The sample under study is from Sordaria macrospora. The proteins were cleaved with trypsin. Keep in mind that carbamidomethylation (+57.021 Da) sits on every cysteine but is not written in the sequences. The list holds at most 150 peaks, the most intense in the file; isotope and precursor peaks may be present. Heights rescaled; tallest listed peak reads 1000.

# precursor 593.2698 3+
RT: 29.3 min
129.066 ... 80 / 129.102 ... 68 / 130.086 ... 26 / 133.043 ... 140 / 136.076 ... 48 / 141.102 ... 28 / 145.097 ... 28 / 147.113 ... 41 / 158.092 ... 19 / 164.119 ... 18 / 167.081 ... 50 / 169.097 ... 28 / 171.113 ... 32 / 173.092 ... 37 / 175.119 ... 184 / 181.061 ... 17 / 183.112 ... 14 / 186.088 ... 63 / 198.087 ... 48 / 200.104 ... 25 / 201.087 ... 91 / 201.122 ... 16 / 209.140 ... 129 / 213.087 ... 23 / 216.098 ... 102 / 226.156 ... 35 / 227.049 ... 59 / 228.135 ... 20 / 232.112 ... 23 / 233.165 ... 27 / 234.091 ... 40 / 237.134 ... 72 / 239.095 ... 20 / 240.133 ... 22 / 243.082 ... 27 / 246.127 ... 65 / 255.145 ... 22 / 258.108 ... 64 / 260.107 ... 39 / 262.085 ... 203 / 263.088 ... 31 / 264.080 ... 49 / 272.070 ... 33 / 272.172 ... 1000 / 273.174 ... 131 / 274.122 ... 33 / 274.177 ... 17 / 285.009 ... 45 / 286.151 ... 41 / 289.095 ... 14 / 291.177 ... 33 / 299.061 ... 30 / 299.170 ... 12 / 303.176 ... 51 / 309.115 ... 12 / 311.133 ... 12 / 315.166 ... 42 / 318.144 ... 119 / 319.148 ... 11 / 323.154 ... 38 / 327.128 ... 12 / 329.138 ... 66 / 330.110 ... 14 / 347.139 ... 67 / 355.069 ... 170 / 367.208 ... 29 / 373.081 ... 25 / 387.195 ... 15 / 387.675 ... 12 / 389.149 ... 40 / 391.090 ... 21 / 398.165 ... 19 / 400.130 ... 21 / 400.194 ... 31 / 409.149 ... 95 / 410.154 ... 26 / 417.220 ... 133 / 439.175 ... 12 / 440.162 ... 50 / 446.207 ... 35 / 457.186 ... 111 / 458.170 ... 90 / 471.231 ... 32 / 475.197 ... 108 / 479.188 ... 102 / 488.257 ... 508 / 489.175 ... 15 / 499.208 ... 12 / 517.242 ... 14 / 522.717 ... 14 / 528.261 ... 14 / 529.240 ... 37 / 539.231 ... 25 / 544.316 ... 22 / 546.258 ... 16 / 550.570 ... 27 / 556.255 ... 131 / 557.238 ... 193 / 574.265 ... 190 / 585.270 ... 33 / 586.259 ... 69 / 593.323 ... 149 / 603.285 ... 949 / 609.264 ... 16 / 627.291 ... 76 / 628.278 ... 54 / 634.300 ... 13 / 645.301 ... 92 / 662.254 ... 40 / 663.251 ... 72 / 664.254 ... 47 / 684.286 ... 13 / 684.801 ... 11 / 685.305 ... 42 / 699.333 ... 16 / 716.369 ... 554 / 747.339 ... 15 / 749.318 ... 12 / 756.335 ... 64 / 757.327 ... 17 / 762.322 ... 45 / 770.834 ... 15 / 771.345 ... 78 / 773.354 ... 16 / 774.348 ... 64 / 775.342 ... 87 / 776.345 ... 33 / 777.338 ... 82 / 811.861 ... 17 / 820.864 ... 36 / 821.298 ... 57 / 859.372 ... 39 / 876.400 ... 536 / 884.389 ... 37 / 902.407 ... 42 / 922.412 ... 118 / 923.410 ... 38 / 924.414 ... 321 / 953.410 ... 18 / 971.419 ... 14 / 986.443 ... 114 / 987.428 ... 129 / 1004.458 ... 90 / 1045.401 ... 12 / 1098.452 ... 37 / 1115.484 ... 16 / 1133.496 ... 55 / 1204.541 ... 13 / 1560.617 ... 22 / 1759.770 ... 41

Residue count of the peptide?
A total of 15 residues.

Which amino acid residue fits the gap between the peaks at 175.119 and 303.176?
Spacing 128.057 -> glutamine (Q), residue mass 128.059.

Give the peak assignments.
175.119 -> y(1) +R | 303.176 -> y(2) +Q | 417.220 -> y(3) +N | 488.257 -> y(4) +A | 603.285 -> y(5) +D | 716.369 -> y(6) +L | 876.400 -> y(7) +C | 1004.458 -> y(8) +Q | 1133.496 -> y(9) +E | 1204.541 -> y(10) +A | 260.107 -> b(2) +QM | 347.139 -> b(3) +S | 475.197 -> b(4) +Q | 574.265 -> b(5) +V | 645.301 -> b(6) +A | 774.348 -> b(7) +E | 902.407 -> b(8) +Q | 158.092 -> y(1)-NH3 | 286.151 -> y(2)-NH3 | 400.194 -> y(3)-NH3 | 471.231 -> y(4)-NH3 | 585.270 -> y(5)-H2O | 586.259 -> y(5)-NH3 | 859.372 -> y(7)-NH3 | 986.443 -> y(8)-H2O | 987.428 -> y(8)-NH3 | 1115.484 -> y(9)-H2O | 243.082 -> b(2)-NH3 | 330.110 -> b(3)-NH3 | 457.186 -> b(4)-H2O | 458.170 -> b(4)-NH3 | 556.255 -> b(5)-H2O | 557.238 -> b(5)-NH3 | 627.291 -> b(6)-H2O | 628.278 -> b(6)-NH3 | 756.335 -> b(7)-H2O | 757.327 -> b(7)-NH3 | 884.389 -> b(8)-H2O | 1045.401 -> b(9)-NH3 | 232.112 -> a(2) | 171.113 -> internal-VA | 173.092 -> internal-AE-CO | 186.088 -> internal-AN | 198.087 -> internal-SQ-H2O | 201.087 -> internal-AE | 216.098 -> internal-SQ | 228.135 -> internal-QV | 246.127 -> internal-CL-CO | 258.108 -> internal-EQ | 274.122 -> internal-CL | 289.095 -> internal-QC | 299.170 -> internal-QVA | 315.166 -> internal-SQV | 389.149 -> internal-CLD | 446.207 -> internal-MSQV | 489.175 -> internal-AEQC | 133.043 -> immonium C(cam)

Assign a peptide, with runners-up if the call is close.
QMSQVAEQCLDANQR
Probability correct: 99%

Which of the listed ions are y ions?
y1, y2, y3, y4, y5, y6, y7, y8, y9 and y10.

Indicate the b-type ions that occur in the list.
b2, b3, b4, b5, b6, b7 and b8.

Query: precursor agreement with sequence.
The calculated m/z is 593.2700, so the error is -0.4 ppm.